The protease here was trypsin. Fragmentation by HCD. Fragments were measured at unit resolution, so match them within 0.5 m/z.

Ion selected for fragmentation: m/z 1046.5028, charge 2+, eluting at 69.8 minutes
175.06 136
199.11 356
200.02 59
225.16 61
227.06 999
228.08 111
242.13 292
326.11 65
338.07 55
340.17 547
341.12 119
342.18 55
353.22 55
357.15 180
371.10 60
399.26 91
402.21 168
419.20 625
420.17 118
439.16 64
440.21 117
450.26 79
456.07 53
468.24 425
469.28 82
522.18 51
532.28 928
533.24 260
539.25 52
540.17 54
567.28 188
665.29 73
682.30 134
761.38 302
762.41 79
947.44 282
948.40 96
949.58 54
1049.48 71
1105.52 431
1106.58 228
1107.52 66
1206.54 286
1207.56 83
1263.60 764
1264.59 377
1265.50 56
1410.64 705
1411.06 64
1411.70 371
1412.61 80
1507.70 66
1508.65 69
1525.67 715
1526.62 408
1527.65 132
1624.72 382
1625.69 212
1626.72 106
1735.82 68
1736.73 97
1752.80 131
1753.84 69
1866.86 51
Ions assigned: b2 = 227.06 | y4 = 532.28 | y13 = 1263.60 | y15 = 1525.67 | y14 = 1410.64 | y3 = 419.20 | b3 = 340.17 | y11 = 1105.52 | b4 = 468.24 | y15 iso1 = 1526.62 | y16 = 1624.72 | y13 iso1 = 1264.59 | a2 = 199.11 | y7 = 761.38 | y12 = 1206.54 | y9 = 947.44 | y4 iso1 = 533.24 | y11 iso1 = 1106.58 | y16 iso1 = 1625.69 | b5 = 567.28 | y3-NH3 = 402.21 | y1 = 175.06 | b6 = 682.30 | y17 = 1752.80 | y3 iso1 = 420.17 | a4 = 440.21 | y9 iso1 = 948.40 | y12 iso1 = 1207.56 | b4 iso1 = 469.28 | b4-H2O = 450.26 | y7 iso1 = 762.41 | b6-NH3 = 665.29 | y15-NH3 = 1508.65 | y17-NH3 = 1735.82 | y15-H2O = 1507.70 | a5 = 539.25
Peptide matches:
#1 PELQVDFGTGTGEGGDIPFR: 99%
PTMs: none | Cleavages seen: 13 of 19 | Observed mass: 2090.991 Da